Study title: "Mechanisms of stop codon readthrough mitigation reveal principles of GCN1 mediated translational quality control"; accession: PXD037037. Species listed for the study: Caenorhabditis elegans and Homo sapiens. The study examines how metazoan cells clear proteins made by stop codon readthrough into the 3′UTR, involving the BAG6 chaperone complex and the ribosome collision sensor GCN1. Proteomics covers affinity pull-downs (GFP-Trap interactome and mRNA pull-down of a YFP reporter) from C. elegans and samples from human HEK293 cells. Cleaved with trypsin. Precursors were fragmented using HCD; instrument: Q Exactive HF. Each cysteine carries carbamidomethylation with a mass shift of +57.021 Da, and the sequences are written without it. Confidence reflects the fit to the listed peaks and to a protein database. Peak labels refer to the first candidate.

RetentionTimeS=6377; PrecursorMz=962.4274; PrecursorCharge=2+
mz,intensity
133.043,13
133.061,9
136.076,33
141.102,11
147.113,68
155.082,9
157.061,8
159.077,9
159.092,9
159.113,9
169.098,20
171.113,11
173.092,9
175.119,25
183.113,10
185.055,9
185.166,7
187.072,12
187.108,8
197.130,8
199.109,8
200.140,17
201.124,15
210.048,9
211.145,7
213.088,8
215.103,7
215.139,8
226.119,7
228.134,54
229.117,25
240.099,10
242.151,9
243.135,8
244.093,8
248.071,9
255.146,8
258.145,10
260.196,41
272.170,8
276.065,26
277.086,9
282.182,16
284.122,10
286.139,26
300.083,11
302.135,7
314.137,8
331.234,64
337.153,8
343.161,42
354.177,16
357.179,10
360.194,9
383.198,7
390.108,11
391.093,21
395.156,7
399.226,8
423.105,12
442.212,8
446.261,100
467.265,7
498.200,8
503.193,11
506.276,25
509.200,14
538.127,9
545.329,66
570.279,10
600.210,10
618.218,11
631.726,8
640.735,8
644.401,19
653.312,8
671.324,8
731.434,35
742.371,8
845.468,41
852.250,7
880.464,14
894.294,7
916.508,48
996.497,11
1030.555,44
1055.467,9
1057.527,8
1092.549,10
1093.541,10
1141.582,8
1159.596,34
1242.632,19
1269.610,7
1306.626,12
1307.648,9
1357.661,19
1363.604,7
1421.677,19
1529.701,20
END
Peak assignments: y1 +K (147.113); y2 +L (260.196); y3 +A (331.234); y4 +D (446.261); y5 +V (545.329); y6 +V (644.401); y7 +S (731.434); y8 +N (845.468); y9 +A (916.508); y10 +N (1030.555); y11 +E (1159.596); y12 +M(ox) (1306.626); y13 +D (1421.677); b3 +GGL (228.134); b4 +D (343.161); b5 +C (503.193); b6 +D (618.218); b8 +M(ox)E (894.294); y11-H2O (1141.582); y12-CH4SO (1242.632); y13-CH4SO (1357.661); b6-H2O (600.210); a3 (200.140); internal-DA-CO (159.077); internal-SV-CO (159.113); internal-SV-H2O (169.098); internal-GL (171.113); internal-DA (187.072); internal-SV (187.108); internal-LD-CO (201.124); internal-VD (215.103); internal-LD (229.117); internal-EN (244.093); internal-DC-CO (248.071); internal-DC (276.065); internal-M(ox)E (277.086); internal-GLD (286.139); internal-DCD (391.093); internal-VDAL (399.226); internal-DCDM(ox) (538.127); imm. C(cam) (133.043)
Putative IDs:
1. GGLDCDM(ox)ENANSVVDALK [high]
PTMs: oxidation on M7
Formula: C76H126N22O32S2
Precursor mass error: +2.7 ppm
Share of listed intensity explained: 63%
Precursor neutral mass: 1922.840 Da
Termini: one end was not made by the enzyme